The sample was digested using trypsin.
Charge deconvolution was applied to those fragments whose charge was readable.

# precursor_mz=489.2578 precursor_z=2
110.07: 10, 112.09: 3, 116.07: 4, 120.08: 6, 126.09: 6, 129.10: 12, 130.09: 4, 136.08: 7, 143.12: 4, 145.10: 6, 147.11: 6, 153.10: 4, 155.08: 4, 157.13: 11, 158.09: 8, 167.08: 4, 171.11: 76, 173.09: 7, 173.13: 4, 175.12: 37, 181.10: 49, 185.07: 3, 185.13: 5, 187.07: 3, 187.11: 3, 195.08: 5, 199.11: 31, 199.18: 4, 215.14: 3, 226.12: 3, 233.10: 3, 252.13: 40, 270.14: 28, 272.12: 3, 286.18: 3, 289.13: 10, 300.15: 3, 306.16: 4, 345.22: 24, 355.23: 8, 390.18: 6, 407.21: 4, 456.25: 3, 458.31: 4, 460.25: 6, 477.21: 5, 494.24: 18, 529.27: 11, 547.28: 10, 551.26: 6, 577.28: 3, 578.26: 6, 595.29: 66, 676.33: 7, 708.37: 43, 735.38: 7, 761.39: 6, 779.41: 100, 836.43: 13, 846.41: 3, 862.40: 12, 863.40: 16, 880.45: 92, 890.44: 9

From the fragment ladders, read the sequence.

Taking the precursor at m/z 489.2578 with its charge of 2+, we get a neutral mass of 976.501 Da.

We read the y series from the C-terminus, starting from water plus a proton (19.018):
y1 175.12: +156.10 = R
y2 306.16: +131.04 = M
y3 407.21: +101.05 = T
y4 494.24: +87.03 = S
y5 595.29: +101.05 = T
y6 708.37: +113.08 = L/I
y7 779.41: +71.04 = A
y8 880.45: +101.04 = T
Remaining mass between the last y ion and MH+: 97.06 = P

b series (read from the N-terminus; start 1.007, a proton):
b2 199.11: +198.10 = a gap (could be P + T, in either order)
b3 270.14: +71.03 = A

Sequence matched: PTAITSTMR (theoretical mass 976.501 Da). These steps cannot tell L from I.

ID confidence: firm, 99%
Labelled peaks: 175.12 -> y1 +R | 306.16 -> y2 +M | 407.21 -> y3 +T | 494.24 -> y4 +S | 595.29 -> y5 +T | 708.37 -> y6 +I | 779.41 -> y7 +A | 880.45 -> y8 +T | 199.11 -> b2 +PT | 270.14 -> b3 +A | 158.09 -> y1-NH3 | 289.13 -> y2-NH3 | 390.18 -> y3-NH3 | 477.21 -> y4-NH3 | 577.28 -> y5-H2O | 578.26 -> y5-NH3 | 761.39 -> y7-H2O | 181.10 -> b2-H2O | 252.13 -> b3-H2O | 171.11 -> a2 | 145.10 -> int TA-CO | 155.08 -> int TA-H2O | 157.13 -> int AI-CO | 173.09 -> int TA | 185.13 -> int AI | 215.14 -> int IT | 233.10 -> int TM | 286.18 -> int TAI | 112.09 -> immonium R-NH3